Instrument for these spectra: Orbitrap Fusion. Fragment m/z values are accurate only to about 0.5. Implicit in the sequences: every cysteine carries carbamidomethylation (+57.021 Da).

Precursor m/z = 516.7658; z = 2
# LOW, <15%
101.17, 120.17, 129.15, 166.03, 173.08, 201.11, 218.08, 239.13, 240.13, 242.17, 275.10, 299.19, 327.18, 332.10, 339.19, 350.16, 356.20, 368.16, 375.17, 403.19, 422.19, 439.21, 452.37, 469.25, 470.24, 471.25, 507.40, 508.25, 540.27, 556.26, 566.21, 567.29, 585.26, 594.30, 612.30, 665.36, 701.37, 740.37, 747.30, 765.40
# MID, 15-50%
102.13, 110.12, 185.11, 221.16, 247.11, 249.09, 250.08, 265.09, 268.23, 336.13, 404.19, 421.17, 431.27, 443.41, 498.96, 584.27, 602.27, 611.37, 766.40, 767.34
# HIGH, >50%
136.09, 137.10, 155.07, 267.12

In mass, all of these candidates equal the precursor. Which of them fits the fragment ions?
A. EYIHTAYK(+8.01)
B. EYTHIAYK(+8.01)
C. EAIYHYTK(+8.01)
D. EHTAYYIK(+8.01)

EHTAYYIK(+8.01) (D).

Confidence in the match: firm
Fragment annotation:
mz,ion
155.07,y(1)
268.23,y(2)
431.27,y(3)
594.30,y(4)
665.36,y(5)
766.40,y(6)
452.37,y(7)++
267.12,b(2)
368.16,b(3)
439.21,b(4)
602.27,b(5)
765.40,b(6)
137.10,y(1)-H2O
249.09,b(2)-H2O
350.16,b(3)-H2O
421.17,b(4)-H2O
584.27,b(5)-H2O
747.30,b(6)-H2O
102.13,a(1)
239.13,a(2)
110.12,Imm-H
136.09,Imm-Y
422.19,b(4)-H2O 13C
585.26,b(5)-H2O 13C
767.34,y(6) 13C